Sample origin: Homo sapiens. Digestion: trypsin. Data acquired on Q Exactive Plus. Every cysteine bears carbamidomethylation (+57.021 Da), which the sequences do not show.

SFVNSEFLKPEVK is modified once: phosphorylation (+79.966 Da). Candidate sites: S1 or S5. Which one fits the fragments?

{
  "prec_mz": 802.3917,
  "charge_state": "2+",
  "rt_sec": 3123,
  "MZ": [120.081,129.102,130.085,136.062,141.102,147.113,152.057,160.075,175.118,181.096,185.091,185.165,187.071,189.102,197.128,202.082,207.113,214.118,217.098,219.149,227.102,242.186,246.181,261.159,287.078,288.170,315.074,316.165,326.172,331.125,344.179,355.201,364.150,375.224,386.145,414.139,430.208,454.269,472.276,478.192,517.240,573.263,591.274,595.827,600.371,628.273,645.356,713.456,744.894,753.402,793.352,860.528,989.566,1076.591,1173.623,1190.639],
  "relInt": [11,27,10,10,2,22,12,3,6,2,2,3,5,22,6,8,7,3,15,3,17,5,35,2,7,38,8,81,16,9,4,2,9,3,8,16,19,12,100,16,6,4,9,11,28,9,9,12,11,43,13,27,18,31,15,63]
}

Localized to S1: S(ph)FVNSEFLKPEVK. Ion evidence (b3 at 414.139, y9 at 1076.591 and y10 at 1190.639) fits S1, not S5.

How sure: 99%
Peak labels:
ion	m/z
y1	147.113
y2	246.181
y3	375.224
y4	472.276
y5	600.371
y6	713.456
y7	860.528
y8	989.566
y9	1076.591
y10	1190.639
y10(2+)	595.827
y11(2+)	645.356
b2	315.074
b3	414.139
y1-H2O	129.102
y1-NH3	130.085
y4-H2O	454.269
y10-NH3	1173.623
b2-H3PO4	217.098
b3-H3PO4	316.165
b4-H3PO4	430.208
b5-H3PO4	517.240
b7-H3PO4	793.352
a2	287.078
a3	386.145
parent-H3PO4(2+)	753.402
int. NS	202.082
int. VN	214.118
int. PE	227.102
int. LK	242.186
int. FL	261.159
int. PEV	326.172
int. NSE	331.125
int. SEF	364.150
int. NSEF	478.192
Imm-F	120.081